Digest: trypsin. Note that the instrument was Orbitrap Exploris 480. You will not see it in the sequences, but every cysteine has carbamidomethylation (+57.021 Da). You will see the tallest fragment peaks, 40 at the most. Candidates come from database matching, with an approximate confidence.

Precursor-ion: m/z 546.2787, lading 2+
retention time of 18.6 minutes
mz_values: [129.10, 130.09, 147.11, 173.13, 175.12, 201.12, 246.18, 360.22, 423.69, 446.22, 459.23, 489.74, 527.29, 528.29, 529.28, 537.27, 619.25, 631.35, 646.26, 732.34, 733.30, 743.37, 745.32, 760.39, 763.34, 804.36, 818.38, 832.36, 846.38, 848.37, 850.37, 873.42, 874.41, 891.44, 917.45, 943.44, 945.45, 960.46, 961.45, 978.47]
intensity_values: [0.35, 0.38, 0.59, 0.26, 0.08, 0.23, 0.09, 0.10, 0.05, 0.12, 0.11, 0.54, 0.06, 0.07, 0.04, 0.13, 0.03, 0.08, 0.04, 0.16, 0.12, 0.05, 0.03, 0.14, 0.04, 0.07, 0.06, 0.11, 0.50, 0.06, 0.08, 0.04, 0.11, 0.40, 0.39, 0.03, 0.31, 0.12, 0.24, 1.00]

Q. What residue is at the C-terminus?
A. That is lysine (K).

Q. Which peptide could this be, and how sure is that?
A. ISMERDNVK
Match probability: 0.99

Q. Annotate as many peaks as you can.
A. 978.47 y8; 147.11 y1; 489.74 y8++; 846.38 b7; 891.44 y7; 917.45 a8; 130.09 y1-NH3; 129.10 y1-H2O; 945.45 b8; 173.13 a2; 961.45 y8-NH3; 201.12 b2; 732.34 b6; 760.39 y6; 537.27 prec-H2O++; 960.46 y8-H2O; 446.22 y7++; 874.41 y7-NH3; 360.22 y3; 246.18 y2; 631.35 y5; 818.38 a7; 423.69 b7++; 743.37 y6-NH3; 873.42 y7-H2O

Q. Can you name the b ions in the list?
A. b2, b6, b7 and b8.